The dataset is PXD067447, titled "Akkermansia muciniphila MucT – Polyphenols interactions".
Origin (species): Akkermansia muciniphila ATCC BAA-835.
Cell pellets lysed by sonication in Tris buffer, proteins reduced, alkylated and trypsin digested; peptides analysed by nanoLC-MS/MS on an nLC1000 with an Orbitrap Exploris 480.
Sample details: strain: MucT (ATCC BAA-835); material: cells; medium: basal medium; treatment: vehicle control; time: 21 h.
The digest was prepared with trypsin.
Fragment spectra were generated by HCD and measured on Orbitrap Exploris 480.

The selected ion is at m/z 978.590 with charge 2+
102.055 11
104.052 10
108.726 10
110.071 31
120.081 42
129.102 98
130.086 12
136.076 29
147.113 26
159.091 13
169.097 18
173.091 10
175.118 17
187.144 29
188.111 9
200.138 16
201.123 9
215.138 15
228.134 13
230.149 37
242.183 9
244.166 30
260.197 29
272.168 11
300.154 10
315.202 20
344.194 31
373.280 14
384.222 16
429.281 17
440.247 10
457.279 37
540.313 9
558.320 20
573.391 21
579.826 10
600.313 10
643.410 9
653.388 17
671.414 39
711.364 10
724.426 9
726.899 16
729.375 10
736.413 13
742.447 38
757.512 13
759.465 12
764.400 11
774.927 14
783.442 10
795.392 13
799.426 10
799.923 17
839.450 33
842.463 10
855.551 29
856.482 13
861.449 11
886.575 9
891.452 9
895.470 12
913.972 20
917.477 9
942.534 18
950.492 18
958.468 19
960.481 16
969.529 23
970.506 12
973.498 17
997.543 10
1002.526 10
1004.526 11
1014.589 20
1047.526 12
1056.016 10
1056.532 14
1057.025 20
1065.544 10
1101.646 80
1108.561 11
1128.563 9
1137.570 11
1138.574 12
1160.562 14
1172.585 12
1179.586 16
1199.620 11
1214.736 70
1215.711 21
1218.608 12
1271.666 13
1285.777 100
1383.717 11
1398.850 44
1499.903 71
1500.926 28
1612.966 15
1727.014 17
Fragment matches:
mz,ion
102.06,imm. E
129.10,y1-H2O
130.09,y1-NH3
147.11,y1
230.15,b2
260.20,y2
344.19,b3
373.28,y3
429.28,a4
440.25,b4-NH3
457.28,b4
540.31,b5-H2O
558.32,b5
573.39,y5
643.41,a6
653.39,b6-H2O
671.41,b6
724.43,b7-H2O
726.90,b14-H2O(2+)
742.45,b7
757.51,y7
783.44,b15-H2O(2+)
886.58,y8
1101.65,y10
1214.74,y11
1285.78,y12
1398.85,y13
1499.90,y14
1612.97,y15
1727.01,y16
Top hit: TKNITLALSQEALSLIIK [very high]
Modified residues: none | Chemical formula: C88H158N22O27 | Monoisotopic mass: 1955.1667 Da | Species: Akkermansia muciniphila | Neutral mass: 1955.165 Da | Residues the ladder does not order: T1-K2, S9-Q10, A12-L13, S14-L15